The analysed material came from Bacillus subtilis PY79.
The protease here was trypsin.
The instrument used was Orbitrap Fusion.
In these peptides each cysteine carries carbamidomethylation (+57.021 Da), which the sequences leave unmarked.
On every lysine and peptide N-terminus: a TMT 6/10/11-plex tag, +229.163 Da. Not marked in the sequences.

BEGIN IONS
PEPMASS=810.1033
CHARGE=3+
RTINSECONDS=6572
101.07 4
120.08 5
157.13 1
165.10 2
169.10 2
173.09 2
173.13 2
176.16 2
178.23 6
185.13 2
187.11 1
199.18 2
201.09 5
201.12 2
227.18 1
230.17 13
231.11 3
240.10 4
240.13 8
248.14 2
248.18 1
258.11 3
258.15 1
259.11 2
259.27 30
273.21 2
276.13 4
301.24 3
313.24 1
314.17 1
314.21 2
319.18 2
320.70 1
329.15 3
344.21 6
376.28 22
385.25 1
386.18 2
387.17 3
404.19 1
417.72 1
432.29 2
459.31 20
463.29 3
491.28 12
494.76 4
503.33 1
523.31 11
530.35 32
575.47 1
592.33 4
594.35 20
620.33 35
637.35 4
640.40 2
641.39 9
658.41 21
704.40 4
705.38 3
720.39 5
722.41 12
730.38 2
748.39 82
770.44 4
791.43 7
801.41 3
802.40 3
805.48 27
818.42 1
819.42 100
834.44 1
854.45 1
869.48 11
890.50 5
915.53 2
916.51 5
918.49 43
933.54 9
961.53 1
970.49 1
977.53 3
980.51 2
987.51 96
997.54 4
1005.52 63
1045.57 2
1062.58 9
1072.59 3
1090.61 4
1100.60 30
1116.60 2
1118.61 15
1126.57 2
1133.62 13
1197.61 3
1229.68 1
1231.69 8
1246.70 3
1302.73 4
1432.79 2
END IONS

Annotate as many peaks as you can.
y1 376.28, y2 523.31, y3 594.35, y4 722.41, y5 869.48, y6 997.54, y7 1126.57, y8 1197.61, b1 344.21, b2 491.28, b3 620.33, b4 748.39, b5 819.42, b6 918.49, b7 1005.52, b8 1118.61, b9 1231.69, b10 1302.73, y2-CH4SO 459.31, y3-CH4SO 530.35, y4-CH4SO 658.41, y4-H2O 704.40, y4-NH3 705.38, y5-CH4SO 805.48, y6-CH4SO 933.54, y6-NH3 980.51, y7-CH4SO 1062.58, y8-CH4SO 1133.62, y9-CH4SO 1246.70, b4-H2O 730.38, b5-H2O 801.41, b5-NH3 802.40, b7-H2O 987.51, b8-H2O 1100.60, a2 463.29, a3 592.33, a4 720.39, a5 791.43, a6 890.50, a7 977.53, a8 1090.61, internal-IA-CO 157.13, internal-VS-H2O 169.10, internal-AE-CO 173.09, internal-SI-CO 173.13, internal-IA 185.13, internal-VS 187.11, internal-II-CO 199.18, internal-AE 201.09, internal-SI 201.12, internal-II 227.18, internal-EQ-H2O 240.10, internal-AVS-H2O 240.13, internal-QF-CO 248.14, internal-EQ 258.11, internal-AVS 258.15, internal-QF 276.13, internal-IAE 314.17, internal-SII 314.21, internal-EQA 329.15, internal-SIIA 385.25, internal-QFQ 404.19, imm(Q) 101.07, imm(F) 120.08, intact tag 230.17

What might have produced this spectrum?
NFEQAVSIIAEQFQAM[Oxidation]K
Estimated probability: 99%

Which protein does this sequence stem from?
Probable inactive metalloprotease YmfF (ymfF, O31764), residues 327 to 343.